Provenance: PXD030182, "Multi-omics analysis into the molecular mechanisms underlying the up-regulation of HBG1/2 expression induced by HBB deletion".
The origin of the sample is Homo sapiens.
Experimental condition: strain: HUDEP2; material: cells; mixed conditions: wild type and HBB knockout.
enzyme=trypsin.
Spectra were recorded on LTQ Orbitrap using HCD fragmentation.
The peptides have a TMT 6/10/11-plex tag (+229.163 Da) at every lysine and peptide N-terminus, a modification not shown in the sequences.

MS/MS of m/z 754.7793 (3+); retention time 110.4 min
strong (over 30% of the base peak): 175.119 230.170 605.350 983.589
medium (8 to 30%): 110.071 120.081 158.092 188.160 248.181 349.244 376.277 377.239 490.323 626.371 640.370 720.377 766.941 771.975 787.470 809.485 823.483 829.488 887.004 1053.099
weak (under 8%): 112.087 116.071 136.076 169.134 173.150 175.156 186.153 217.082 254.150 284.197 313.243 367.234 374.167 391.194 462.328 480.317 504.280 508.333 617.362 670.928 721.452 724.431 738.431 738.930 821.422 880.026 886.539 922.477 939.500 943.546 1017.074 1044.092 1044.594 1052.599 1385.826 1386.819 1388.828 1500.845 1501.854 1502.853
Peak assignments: {"175.119": "y(1)", "391.194": "y(3)", "504.280": "y(4)", "617.362": "y(5)", "787.470": "y(7)", "886.539": "y(8)", "983.589": "y(9)", "670.928": "y(10)^2", "721.452": "y(11)^2", "771.975": "y(12)^2", "829.488": "y(13)^2", "887.004": "y(14)^2", "943.546": "y(15)^2", "377.239": "b(1)", "490.323": "b(2)", "605.350": "b(3)", "720.377": "b(4)", "821.422": "b(5)", "922.477": "b(6)", "640.370": "b(7)^2", "738.431": "b(9)^2", "766.941": "b(10)^2", "823.483": "b(11)^2", "880.026": "b(12)^2", "158.092": "y(1)-17", "374.167": "y(3)-17", "349.244": "a(1)", "462.328": "a(2)", "217.082": "internal-DT", "254.150": "internal-PVG", "284.197": "internal-GLL", "367.234": "internal-PVGL", "480.317": "internal-PVGLL", "112.087": "imm(R-17)", "120.081": "imm(F)", "230.170": "cleaved tag", "738.930": "b(9)^2+i"}
Likeliest peptide: FLN[Deamidated]DTTKPVGLLLSER [confident, 99%]
Elemental formula: C97[13C]8H174N22[15N]2O30 | Calculated monoisotopic mass: 2261.3037 Da | Intensity explained: 73% | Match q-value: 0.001 | Species: Homo sapiens | Measured neutral mass: 2261.316 Da | Order taken from the database: S14-E15